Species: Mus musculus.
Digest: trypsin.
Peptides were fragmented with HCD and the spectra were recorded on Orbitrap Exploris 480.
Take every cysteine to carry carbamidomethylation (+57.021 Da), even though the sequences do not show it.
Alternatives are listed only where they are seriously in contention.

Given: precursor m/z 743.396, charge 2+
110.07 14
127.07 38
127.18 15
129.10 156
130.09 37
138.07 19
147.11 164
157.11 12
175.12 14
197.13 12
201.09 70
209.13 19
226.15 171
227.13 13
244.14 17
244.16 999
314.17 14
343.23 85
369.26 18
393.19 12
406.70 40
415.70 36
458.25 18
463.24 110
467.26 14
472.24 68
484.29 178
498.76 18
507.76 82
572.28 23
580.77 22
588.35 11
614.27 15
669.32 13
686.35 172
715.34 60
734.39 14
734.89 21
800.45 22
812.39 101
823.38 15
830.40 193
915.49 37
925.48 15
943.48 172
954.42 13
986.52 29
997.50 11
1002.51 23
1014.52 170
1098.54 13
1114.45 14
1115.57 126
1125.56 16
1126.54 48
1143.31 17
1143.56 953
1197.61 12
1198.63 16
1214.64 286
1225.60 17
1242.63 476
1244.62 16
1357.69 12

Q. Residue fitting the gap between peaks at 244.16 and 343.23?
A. Delta = 99.07; match: valine (V) (residue mass 99.07).

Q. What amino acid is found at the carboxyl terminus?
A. Lysine, written K.

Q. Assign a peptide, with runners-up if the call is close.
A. RLVDSDGSLAEVPK
Reliability: 0.99

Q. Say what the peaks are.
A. {"y2": 244.16, "b11": 1143.56, "b12": 1242.63, "a12": 1214.64, "b8": 830.40, "b4": 484.29, "b6": 686.35, "b9": 943.48, "y2-H2O": 226.15, "b10": 1014.52, "y1": 147.11, "y1-H2O": 129.10, "a11": 1115.57, "b9-H2O²⁺": 463.24, "b8-H2O": 812.39, "y3": 343.23, "b10²⁺": 507.76, "AE internal": 201.09, "b9²⁺": 472.24, "b11-NH3": 1126.54, "b8-H2O²⁺": 406.70, "y1-NH3": 130.09, "a9": 915.49, "b8²⁺": 415.70, "a10": 986.52, "b11²⁺": 572.28, "y10": 1002.51, "y8": 800.45, "prec-NH3²⁺": 734.89, "y9²⁺": 458.25, "b3": 369.26, "b10-H2O²⁺": 498.76, "b12-NH3": 1225.60, "b11-H2O": 1125.56, "b9-H2O": 925.48, "prec-H2O²⁺": 734.39, "LAE internal": 314.17, "b4-NH3": 467.26, "b6-NH3": 669.32, "VP internal": 197.13, "b10-NH3": 997.50}

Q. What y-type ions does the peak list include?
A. y1, y2, y3, y8, y9 and y10.

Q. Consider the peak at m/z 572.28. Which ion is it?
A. Assignment for m/z 572.28: b11²⁺, i.e. the first 11 residues (RLVDSDGSLAE), charge 2+.

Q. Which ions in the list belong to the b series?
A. b3, b4, b6, b8, b9, b10, b11 and b12.